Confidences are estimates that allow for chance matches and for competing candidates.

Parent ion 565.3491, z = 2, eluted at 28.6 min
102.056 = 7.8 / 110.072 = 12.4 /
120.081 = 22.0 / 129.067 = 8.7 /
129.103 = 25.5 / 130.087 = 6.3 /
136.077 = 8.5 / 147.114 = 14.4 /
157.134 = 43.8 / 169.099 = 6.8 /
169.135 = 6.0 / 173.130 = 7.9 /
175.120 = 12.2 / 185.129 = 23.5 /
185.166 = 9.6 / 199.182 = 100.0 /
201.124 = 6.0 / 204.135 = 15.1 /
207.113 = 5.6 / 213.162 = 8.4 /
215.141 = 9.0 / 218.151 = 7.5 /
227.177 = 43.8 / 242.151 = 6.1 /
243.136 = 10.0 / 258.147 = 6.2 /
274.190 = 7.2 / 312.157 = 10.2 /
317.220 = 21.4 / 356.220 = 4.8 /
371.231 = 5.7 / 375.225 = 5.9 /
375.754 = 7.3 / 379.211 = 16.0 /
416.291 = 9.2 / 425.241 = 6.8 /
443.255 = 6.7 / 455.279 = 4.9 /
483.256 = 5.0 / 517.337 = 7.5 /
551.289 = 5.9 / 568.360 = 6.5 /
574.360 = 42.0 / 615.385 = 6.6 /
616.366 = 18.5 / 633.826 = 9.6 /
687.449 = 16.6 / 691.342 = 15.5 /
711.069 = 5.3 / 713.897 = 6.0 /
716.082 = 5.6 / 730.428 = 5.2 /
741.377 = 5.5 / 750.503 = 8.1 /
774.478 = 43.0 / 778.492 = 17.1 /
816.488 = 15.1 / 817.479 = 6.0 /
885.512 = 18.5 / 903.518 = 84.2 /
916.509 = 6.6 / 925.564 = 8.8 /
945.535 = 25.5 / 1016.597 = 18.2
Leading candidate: LLESIGTVLGK
Confidence in the match: secure, 99%
Modifications: none
Formula: C51H92N12O16
Intensity explained: 58%
Cleavages seen: 10 of 10
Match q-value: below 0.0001
Precursor neutral mass: 1128.684 Da
Annotation: a2 = 199.182; y9 = 903.518; b2 = 227.177; y8 = 774.478; y6 = 574.360; y1-H2O = 129.103; y3 = 317.220; y9-H2O = 885.512; y10 = 1016.597; y7 = 687.449; y2 = 204.135; y1 = 147.114; int(LE) = 243.136; int(VL-CO) = 185.166; y4 = 416.291; int(LE-CO) = 215.141; int(VL) = 213.162; int(SI-CO) = 173.130; E immonium = 102.056; y5 = 517.337; b4-H2O = 425.241; b4 = 443.255; y1-NH3 = 130.087; int(SIG) = 258.147; int(SI) = 201.124; int(IGTV) = 371.231; b3 = 356.220

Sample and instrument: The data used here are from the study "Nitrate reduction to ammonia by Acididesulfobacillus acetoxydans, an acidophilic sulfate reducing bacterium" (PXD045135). The sample under study is from Acididesulfobacillus acetoxydans. The sample: strain: DSM 29876; material: cells; medium: anoxic basal medium with glycerol and yeast extract; time: mid-exponential phase; treatment: nitrate as electron acceptor (20 mM nitrate). The digest was prepared with trypsin. The measurements used Orbitrap Exploris 480 as the mass spectrometer and HCD for fragmentation.